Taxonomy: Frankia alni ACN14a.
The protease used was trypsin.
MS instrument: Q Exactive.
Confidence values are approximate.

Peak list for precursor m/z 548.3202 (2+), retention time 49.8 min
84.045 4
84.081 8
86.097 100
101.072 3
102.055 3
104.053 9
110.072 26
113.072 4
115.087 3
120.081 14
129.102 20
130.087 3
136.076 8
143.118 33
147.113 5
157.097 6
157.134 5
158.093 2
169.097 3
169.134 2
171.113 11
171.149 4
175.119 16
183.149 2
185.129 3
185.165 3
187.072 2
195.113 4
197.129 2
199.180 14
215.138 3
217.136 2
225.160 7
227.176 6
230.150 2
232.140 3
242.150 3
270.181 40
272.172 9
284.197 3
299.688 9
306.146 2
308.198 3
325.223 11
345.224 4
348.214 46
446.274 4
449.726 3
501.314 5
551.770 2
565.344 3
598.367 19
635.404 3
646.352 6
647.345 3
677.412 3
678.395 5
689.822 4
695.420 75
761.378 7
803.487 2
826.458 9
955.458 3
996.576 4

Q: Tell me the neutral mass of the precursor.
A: The expression (m/z − 1.00728) × 2 evaluates to 1094.626 Da.

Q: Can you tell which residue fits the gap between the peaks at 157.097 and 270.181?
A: Spacing 113.084 -> leucine or isoleucine (L/I), residue mass 113.084.

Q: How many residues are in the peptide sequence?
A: 11 residues in total.

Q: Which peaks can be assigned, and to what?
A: 86.097 [imm L/I]; 695.420 [y7]; 348.214 [y7^2]; 270.181 [b3]; 143.118 [int. GL-28]; 129.102 [a2]; 598.367 [y6]; 175.119 [y1]; 171.113 [int. GL]; 826.458 [y8]; 299.688 [y6^2]; 104.053 [imm M]; 157.097 [b2]; 501.314 [y5]; 678.395 [y7-17]; 345.224 [y3]; 195.113 [int. PP]; 158.093 [y1-17]

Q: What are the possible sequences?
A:
- VGLMPPGVGLR | 99%

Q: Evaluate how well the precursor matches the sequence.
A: The theoretical m/z is 548.3208, which gives an error of -1.1 ppm.

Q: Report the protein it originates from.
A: CobQ/CobB/MinD/ParA nucleotide binding domain-containing protein (FRAAL5218, Q0RF96), residues 338 to 348.